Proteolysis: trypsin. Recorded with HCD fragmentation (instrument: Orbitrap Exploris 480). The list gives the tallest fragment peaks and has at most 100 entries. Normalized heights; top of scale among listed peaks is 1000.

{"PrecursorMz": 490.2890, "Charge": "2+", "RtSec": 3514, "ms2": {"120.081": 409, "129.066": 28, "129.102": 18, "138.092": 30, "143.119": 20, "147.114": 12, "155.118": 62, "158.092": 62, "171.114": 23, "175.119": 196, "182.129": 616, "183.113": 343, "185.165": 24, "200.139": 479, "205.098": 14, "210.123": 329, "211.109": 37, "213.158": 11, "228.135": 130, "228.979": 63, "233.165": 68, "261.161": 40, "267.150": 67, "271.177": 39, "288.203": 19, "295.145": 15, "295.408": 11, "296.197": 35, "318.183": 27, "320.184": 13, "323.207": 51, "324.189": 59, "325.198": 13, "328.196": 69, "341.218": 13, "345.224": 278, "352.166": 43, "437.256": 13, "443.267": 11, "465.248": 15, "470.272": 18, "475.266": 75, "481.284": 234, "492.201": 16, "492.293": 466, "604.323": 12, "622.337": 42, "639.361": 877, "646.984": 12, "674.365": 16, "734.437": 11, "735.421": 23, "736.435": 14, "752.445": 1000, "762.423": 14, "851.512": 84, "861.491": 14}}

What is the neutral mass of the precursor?
Multiplying (m/z − 1.00728) by 2 gives a neutral mass of 978.563 Da.

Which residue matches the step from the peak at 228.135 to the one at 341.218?
For a gap of 113.083, the match is leucine or isoleucine (L/I), with residue mass 113.084.

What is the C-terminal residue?
R (arginine).

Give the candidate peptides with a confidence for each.
QVIFFGLR
Chance of being right: 99%

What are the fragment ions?
175.119 = y1+ +R, 288.203 = y2+ +L, 345.224 = y3+ +G, 492.293 = y4+ +F, 639.361 = y5+ +F, 320.184 = y5++, 752.445 = y6+ +I, 851.512 = y7+ +V, 228.135 = b2+ +QV, 341.218 = b3+ +I, 158.092 = y1-NH3+, 271.177 = y2-NH3+, 328.196 = y3-NH3+, 475.266 = y4-NH3+, 622.337 = y5-NH3+, 735.421 = y6-NH3+, 210.123 = b2-H2O+, 211.109 = b2-NH3+, 323.207 = b3-H2O+, 324.189 = b3-NH3+, 470.272 = b4-H2O+, 674.365 = b6-H2O+, 200.139 = a2+, 481.284 = p-H2O++, 143.119 = internal GL-CO, 171.114 = internal GL, 185.165 = internal VI-CO, 205.098 = internal FG, 213.158 = internal VI, 233.165 = internal IF-CO, 261.161 = internal IF, 267.150 = internal FF-CO, 295.145 = internal FF, 318.183 = internal FGL, 352.166 = internal FFG, 465.248 = internal IFFG, 120.081 = immonium F

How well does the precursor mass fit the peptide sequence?
Error -1.7 ppm vs. calculated m/z 490.2898.